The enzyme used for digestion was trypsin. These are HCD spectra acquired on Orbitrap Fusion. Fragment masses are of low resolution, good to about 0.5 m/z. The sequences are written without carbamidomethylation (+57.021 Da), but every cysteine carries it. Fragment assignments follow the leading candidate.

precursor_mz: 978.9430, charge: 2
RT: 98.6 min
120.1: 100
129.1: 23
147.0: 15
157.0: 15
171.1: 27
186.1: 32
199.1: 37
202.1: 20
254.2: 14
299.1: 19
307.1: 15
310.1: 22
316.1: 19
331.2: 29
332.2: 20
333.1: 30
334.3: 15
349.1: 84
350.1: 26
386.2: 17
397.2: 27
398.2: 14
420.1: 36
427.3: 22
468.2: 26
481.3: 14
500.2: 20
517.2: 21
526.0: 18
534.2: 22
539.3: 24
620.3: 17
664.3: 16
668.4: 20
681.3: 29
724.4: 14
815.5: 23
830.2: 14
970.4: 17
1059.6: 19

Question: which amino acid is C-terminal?
Lysine (K)

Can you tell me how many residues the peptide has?
It has 17 residues.

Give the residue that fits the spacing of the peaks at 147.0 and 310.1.
The interval measures 163.1 and matches tyrosine (Y), residue mass 163.1.

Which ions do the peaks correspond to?
imm F: 120.1
y1-H2O: 129.1
y1: 147.0
b2: 202.1
y2: 310.1
b3-H2O: 331.2
b3: 349.1
b3 isotope: 350.1
y3: 397.2
b4: 420.1
y4: 468.2
b5-NH3: 517.2
b5: 534.2
y5: 539.3
b6-NH3: 664.3
y6: 668.4
b6: 681.3
a7: 724.4
y7: 815.5

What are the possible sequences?
NSFANFAFENFEAASYK
Estimated probability: 0.99

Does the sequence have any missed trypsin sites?
None present.

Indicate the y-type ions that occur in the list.
y1, y2, y3, y4, y5, y6 and y7.